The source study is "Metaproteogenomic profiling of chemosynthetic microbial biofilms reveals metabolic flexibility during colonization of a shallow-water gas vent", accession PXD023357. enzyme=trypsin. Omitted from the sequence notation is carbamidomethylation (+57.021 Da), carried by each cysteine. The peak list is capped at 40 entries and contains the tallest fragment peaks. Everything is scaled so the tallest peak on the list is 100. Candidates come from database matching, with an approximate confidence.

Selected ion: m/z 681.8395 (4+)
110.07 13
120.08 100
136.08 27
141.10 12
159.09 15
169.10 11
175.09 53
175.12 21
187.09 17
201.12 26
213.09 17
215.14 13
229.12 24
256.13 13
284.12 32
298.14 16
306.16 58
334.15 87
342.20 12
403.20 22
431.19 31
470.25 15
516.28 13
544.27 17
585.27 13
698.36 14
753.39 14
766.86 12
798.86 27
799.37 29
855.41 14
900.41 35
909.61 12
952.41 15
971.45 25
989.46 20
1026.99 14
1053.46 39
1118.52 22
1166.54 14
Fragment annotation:
- y1 +R, 175.12
- y4 +AHS, 470.25
- y5 +D, 585.27
- y6 +L, 698.36
- y8 +SD, 900.41
- y9 +A, 971.45
- y10 +F, 1118.52
- b2 +LD, 229.12
- b3 +L, 342.20
- a2, 201.12
- Imm-H, 110.07
- Imm-F, 120.08
- Imm-Y, 136.08
Candidate peptides:
1) LDLASYRELQAFAQFASDLDAHSR [90%]
Elemental formula: C120H182N34O39
Error: -0.5 ppm
Share of listed intensity explained: 35%
Backbone bonds with an ion: 9 of 23
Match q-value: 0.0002